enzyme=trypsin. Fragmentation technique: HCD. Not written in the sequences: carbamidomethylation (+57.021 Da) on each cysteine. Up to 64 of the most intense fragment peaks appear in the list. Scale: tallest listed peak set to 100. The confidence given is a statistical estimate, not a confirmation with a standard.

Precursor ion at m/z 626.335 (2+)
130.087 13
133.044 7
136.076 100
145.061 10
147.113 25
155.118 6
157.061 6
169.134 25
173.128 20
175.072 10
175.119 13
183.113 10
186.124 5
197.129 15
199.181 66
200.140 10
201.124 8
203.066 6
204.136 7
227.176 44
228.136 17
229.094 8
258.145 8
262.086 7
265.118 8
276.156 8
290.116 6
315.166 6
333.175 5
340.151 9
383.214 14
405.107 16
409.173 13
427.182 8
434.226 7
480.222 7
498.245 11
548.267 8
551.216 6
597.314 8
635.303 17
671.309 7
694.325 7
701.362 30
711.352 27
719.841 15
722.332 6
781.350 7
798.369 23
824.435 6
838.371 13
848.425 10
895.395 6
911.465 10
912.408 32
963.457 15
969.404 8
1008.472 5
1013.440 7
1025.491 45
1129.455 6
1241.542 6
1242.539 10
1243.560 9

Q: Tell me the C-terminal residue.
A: K, that is, lysine.

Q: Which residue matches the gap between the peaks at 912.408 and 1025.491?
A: A residue mass of 113.084, that of leucine or isoleucine (L/I), matches the observed gap of 113.083.

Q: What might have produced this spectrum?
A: ILLNYSNTEGK
ID confidence: firm

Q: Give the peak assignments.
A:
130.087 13 y1-NH3
133.044 7 unknown
136.076 100 immonium Y
145.061 10 unknown
147.113 25 y1
155.118 6 unknown
157.061 6 unknown
169.134 25 unknown
173.128 20 unknown
175.072 10 unknown
175.119 13 unknown
183.113 10 unknown
186.124 5 y2-H2O
197.129 15 unknown
199.181 66 a2
200.140 10 int(LN-CO)
201.124 8 unknown
203.066 6 unknown
204.136 7 y2
227.176 44 b2
228.136 17 int(LN)
229.094 8 unknown
258.145 8 unknown
262.086 7 unknown
265.118 8 unknown
276.156 8 unknown
290.116 6 unknown
315.166 6 y3-H2O
333.175 5 y3
340.151 9 unknown
383.214 14 unknown
405.107 16 unknown
409.173 13 unknown
427.182 8 unknown
434.226 7 y4
480.222 7 unknown
498.245 11 unknown
548.267 8 y5
551.216 6 unknown
597.314 8 unknown
635.303 17 y6
671.309 7 unknown
694.325 7 unknown
701.362 30 unknown
711.352 27 unknown
719.841 15 unknown
722.332 6 unknown
781.350 7 y7-NH3
798.369 23 y7
824.435 6 unknown
838.371 13 unknown
848.425 10 unknown
895.395 6 unknown
911.465 10 unknown
912.408 32 y8
963.457 15 unknown
969.404 8 unknown
1008.472 5 y9-NH3
1013.440 7 unknown
1025.491 45 y9
1129.455 6 unknown
1241.542 6 unknown
1242.539 10 unknown
1243.560 9 unknown

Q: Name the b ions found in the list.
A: b2.

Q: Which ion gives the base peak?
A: The m/z 136.076 peak is immonium Y, meaning the immonium ion of tyrosine.